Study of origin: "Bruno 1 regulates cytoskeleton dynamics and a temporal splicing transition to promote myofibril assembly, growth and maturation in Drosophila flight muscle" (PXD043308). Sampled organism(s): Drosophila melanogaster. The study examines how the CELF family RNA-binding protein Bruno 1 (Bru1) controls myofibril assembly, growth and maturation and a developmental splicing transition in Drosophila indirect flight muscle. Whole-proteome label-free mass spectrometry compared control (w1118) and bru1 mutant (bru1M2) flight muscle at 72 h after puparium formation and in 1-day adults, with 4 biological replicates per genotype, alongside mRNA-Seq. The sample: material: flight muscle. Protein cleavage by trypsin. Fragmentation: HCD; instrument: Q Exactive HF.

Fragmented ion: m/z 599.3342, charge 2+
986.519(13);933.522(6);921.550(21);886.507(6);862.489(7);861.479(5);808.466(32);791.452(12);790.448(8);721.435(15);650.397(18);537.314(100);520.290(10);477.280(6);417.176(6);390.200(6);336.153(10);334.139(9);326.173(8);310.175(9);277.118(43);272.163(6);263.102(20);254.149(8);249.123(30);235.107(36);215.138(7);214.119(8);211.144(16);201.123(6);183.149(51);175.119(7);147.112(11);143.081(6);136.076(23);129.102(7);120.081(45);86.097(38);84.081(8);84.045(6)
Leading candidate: FELSAIPPAPR
ID confidence: 99%
Chemical formula: C56H88N14O15
Calculated mass: 1196.6554 Da
Mass error: -1.3 ppm
Residues the ladder does not order: F1-E2, P7-P10
Peak labels:
  175.119 y1
  537.314 y5
  650.397 y6
  721.435 y7
  808.466 y8
  921.550 y9
  277.118 b2
  390.200 b3
  520.290 y5-NH3
  790.448 y8-H2O
  249.123 a2
  183.149 internal IP-CO
  201.123 internal LS
  211.144 internal IP
  84.045 Imm-E-H2O
  86.097 Imm-L/I
  120.081 Imm-F